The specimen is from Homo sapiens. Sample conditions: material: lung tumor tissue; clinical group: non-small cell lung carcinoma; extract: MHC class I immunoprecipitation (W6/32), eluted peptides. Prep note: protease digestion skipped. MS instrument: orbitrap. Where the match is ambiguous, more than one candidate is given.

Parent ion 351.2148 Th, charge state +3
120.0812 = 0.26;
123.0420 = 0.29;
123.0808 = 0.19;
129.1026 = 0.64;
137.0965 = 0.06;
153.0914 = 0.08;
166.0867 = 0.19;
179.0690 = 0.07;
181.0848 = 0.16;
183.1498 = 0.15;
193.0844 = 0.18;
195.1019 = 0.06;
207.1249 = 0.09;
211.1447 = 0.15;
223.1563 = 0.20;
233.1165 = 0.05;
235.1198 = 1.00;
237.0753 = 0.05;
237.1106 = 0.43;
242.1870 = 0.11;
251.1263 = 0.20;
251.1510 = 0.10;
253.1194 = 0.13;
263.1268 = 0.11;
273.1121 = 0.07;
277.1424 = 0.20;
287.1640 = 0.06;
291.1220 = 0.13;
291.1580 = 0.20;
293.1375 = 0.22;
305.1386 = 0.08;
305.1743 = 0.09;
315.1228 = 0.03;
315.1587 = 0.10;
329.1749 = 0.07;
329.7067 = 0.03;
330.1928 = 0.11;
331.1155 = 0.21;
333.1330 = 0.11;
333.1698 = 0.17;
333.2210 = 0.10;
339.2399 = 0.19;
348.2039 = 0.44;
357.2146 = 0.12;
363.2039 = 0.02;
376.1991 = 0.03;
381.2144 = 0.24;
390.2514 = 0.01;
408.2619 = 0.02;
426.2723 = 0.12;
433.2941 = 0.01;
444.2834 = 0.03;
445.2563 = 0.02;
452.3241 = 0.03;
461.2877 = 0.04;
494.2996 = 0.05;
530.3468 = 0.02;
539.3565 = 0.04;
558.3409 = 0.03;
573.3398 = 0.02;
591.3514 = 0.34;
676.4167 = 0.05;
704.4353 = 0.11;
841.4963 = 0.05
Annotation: [(166.0867, "y1"), (253.1194, "y2"), (381.2144, "y3"), (494.2996, "y4"), (591.3514, "y5"), (704.4353, "y6"), (841.4963, "y7"), (211.1447, "b2"), (348.2039, "b3"), (461.2877, "b4"), (558.3409, "b5"), (363.2039, "y3-H2O"), (573.3398, "y5-H2O"), (330.1928, "b3-H2O"), (183.1498, "a2"), (433.2941, "a4"), (530.3468, "a5"), (339.2399, "int PLK"), (426.2723, "int PLKS"), (445.2563, "int PHIP"), (452.3241, "int IPLK"), (120.0812, "F immonium")]
Sequence: LPHIPLKSF 99%
Monoisotopic mass: 1050.6226 Da | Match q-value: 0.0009 | Species: Homo sapiens | Precursor neutral mass: 1050.623 Da | Residues the ladder does not order: L1-P2